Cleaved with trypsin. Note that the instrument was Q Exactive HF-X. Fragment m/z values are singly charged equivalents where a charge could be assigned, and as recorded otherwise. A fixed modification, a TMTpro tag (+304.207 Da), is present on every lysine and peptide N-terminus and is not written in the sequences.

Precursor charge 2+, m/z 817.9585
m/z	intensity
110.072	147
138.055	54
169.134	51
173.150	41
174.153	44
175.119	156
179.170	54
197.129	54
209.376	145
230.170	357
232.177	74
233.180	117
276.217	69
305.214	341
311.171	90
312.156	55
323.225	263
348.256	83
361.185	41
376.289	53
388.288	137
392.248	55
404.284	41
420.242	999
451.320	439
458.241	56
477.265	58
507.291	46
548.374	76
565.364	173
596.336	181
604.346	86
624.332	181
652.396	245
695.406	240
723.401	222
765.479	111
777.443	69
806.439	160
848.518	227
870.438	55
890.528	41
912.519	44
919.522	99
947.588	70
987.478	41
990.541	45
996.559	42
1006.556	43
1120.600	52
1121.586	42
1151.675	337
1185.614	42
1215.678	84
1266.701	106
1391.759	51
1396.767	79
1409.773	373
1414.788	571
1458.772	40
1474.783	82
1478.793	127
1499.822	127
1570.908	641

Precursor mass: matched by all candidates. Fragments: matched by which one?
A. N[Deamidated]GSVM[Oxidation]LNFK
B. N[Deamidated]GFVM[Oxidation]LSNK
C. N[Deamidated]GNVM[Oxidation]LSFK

B, i.e. N[Deamidated]GFVM[Oxidation]LSNK. Matched ions (b and y): 4 for A, 11 for B and 4 for C.

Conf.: confident
Ions assigned:
y1 +K 451.32
y2 +N 565.36
y3 +S 652.40
y4 +L 765.48
y5 +M[Oxidation] 912.52
y8 +GFV 1215.68
b1 +N[Deamidated] 420.24
b2 +G 477.27
b3 +F 624.33
b4 +V 723.40
b5 +M[Oxidation] 870.44
y5-64 848.52
y6-64 947.59
y8-64 1151.68
b5-64 806.44
b6-64 919.52
b7-64 1006.56
b8-64 1120.60
a1 392.25
a3 596.34
a4 695.41
cleaved tag 305.21